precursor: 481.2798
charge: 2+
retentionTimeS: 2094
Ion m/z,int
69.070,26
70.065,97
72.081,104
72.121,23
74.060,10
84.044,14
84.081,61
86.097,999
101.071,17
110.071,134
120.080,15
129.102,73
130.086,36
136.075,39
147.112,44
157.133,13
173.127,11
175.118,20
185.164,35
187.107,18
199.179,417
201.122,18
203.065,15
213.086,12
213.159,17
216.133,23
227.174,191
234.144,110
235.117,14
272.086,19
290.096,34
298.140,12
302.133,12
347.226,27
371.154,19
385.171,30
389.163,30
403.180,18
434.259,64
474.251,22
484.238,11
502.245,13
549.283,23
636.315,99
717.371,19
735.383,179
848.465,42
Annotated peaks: [(72.081, "immonium V"), (84.081, "immonium K-17"), (86.097, "immonium L/I"), (129.102, "y1-18"), (130.086, "y1-17"), (147.112, "y1"), (173.127, "internal SL-28"), (185.164, "internal LV-28"), (187.107, "internal VS"), (199.179, "a2"), (201.122, "internal SL"), (203.065, "internal SD"), (213.159, "internal LV"), (216.133, "y2-18"), (227.174, "b2"), (234.144, "y2"), (272.086, "internal SDS-18"), (290.096, "internal SDS"), (302.133, "internal VSD"), (347.226, "y3"), (389.163, "internal VSDS"), (403.180, "internal SDSL"), (434.259, "y4"), (549.283, "y5"), (636.315, "y6"), (717.371, "y7-18"), (735.383, "y7"), (848.465, "y8")]
Sequence: ILVSDSLSK
Estimated confidence: very strong
Modifications: none | Formula: C42H76N10O15 | Theoretical neutral mass: 960.5492 Da | Share of listed intensity explained: 84%

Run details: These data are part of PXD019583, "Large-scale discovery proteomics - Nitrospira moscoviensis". The sample was prepared from Nitrospira moscoviensis. Experimental condition: run type: fraction series; strain: M-1; genome: NZ_CP011801.1; material: cells; medium: NOB mineral salts medium with nitrite; setting: membrane bioreactor, steady state; extract: soluble protein fraction, high pH reversed-phase fractionated; fraction: high pH fraction 4. Peptides were produced with trypsin as the protease. MS instrument: Q Exactive.